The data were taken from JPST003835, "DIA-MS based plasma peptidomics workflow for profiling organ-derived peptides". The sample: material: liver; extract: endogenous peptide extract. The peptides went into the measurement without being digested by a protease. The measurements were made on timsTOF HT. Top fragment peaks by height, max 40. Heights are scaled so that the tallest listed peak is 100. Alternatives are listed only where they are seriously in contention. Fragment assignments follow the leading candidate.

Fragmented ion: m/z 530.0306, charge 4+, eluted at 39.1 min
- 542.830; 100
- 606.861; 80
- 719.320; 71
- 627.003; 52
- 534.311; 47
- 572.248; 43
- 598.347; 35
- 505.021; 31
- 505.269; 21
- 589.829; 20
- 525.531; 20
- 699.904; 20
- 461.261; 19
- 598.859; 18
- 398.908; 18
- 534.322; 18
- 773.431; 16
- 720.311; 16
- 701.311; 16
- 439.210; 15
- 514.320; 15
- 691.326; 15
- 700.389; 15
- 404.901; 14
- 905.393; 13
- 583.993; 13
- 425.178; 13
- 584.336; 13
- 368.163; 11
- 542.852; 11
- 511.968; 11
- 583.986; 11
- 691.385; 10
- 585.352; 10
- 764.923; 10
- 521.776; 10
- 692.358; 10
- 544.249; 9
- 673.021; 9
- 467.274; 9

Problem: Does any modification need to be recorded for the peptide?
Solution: Negative.

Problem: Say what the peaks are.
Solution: y7 2+ = 514.320, y8 2+ = 542.830, y9 2+ = 606.861, y9 3+ = 404.901, y10 2+ = 699.904, y11 2+ = 773.431, y13 3+ = 583.986, y14 3+ = 627.003, b3 = 368.163, b4 = 425.178, b5 = 572.248, b6 = 719.320, b7 = 905.393, y8-NH3 2+ = 534.311, y9-NH3 2+ = 598.347, y10-NH3 2+ = 691.385, y11-NH3 2+ = 764.923, b6-H2O = 701.311, a5 = 544.249, a6 = 691.326, parent-H2O 4+ = 525.531, internal LWQR = 584.336

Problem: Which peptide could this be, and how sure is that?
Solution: THEGFFWQGLWQRLRR
Estimated probability: 99%

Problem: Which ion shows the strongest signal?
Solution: Peak at m/z 542.830, assigned y8 2+: the last 8 residues (GLWQRLRR), charge 2+.